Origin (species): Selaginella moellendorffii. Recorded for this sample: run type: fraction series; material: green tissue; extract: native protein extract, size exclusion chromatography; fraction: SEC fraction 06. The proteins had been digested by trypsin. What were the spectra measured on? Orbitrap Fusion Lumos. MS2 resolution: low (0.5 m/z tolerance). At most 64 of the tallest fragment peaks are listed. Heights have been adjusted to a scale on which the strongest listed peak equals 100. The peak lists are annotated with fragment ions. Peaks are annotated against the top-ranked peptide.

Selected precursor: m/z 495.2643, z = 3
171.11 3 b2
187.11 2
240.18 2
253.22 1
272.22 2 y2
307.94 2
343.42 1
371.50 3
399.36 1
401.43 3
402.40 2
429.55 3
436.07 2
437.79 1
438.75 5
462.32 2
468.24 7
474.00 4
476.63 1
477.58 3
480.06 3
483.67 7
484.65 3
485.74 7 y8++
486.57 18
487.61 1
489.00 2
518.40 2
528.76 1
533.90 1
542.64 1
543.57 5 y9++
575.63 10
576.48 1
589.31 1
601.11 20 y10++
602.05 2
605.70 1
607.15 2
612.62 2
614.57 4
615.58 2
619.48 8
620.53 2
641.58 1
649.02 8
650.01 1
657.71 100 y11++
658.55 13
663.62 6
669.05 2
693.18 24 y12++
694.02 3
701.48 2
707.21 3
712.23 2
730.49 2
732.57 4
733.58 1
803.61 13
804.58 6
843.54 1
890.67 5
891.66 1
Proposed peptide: VALDDKVENVEPR
Posterior probability: 0.99
Formula: C63H106N18O23
Share of listed intensity explained: 45%
Bond coverage: 6 of 12
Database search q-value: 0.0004
Source protein: Uncharacterized protein (SELMODRAFT_446268, D8SPZ7)
Order taken from the database: K6-E11, P12-R13